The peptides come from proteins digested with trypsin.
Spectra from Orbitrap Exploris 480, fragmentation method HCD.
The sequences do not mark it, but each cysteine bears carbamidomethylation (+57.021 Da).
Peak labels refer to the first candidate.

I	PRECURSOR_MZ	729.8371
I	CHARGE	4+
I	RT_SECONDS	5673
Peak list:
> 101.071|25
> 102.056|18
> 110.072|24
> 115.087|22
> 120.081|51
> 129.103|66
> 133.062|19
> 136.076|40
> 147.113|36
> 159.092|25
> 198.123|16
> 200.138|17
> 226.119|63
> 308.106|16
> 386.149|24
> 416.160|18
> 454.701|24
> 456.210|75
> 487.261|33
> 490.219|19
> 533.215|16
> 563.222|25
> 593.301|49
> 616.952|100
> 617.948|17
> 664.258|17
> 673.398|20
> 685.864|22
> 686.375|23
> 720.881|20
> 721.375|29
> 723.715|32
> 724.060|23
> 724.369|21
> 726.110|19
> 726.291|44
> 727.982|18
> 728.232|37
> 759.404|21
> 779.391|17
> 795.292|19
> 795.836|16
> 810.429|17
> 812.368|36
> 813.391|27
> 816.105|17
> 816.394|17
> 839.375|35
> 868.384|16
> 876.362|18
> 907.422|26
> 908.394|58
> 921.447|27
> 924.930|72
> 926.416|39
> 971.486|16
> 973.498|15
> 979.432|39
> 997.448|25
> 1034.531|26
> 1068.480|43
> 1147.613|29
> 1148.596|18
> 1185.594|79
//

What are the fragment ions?
- 147.113: y1 +K
- 673.398: y6
- 973.498: y8 +YH
- 487.261: y8++
- 1185.594: y10 +PD
- 593.301: y10++
- 812.368: y13++ +CFM
- 924.930: y15++ +PQ
- 616.952: y15+++
- 416.160: b3 +DHY
- 563.222: b4 +F
- 726.291: b5 +Y
- 839.375: b6 +L
- 926.416: b7 +S
- 997.448: b8 +A
- 1068.480: b9 +A
- 129.103: y1-H2O
- 908.394: b7-H2O
- 454.701: b7-H2O++
- 979.432: b8-H2O
- 490.219: b8-H2O++
- 198.123: internal PQ-CO
- 226.119: internal PQ
- 308.106: internal CF
- 386.149: internal PQC
- 664.258: internal PQCFM
- 101.071: Imm-Q
- 110.072: Imm-H
- 120.081: Imm-F
- 136.076: Imm-Y

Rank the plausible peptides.
DHYFYLSAAPQCFMPDYHLDNAIK - near certain

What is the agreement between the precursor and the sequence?
Calculation gives m/z 729.8335, hence an error of +5.0 ppm.

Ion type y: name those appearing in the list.
y1, y6, y8, y10, y13 and y15.